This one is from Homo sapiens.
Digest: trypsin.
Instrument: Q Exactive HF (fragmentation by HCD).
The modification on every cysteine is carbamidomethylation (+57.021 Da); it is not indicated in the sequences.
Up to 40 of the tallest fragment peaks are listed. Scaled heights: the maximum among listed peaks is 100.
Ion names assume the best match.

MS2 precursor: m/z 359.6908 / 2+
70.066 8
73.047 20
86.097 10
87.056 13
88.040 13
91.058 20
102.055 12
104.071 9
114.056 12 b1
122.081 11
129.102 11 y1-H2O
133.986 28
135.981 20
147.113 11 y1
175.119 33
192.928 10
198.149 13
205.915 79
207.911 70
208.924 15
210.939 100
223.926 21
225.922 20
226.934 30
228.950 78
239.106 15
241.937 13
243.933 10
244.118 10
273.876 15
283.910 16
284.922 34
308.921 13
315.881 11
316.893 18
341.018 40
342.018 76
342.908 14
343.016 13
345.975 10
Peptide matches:
1) (+42.01)-AASTAAGK, 90%
Elemental formula: C29H51N9O12 | Monoisotopic mass: 717.3657 Da | Precursor mass error: +1.8 ppm | Share of listed intensity explained: 4% | Cleavages seen: 2 of 7 | Source protein: Crooked neck-like protein 1 (CRNKL1, Q9BZJ0) | Location: 163-170 | Organism: Homo sapiens | Observed mass: 717.367 Da | Residues the ladder does not order: A2-G7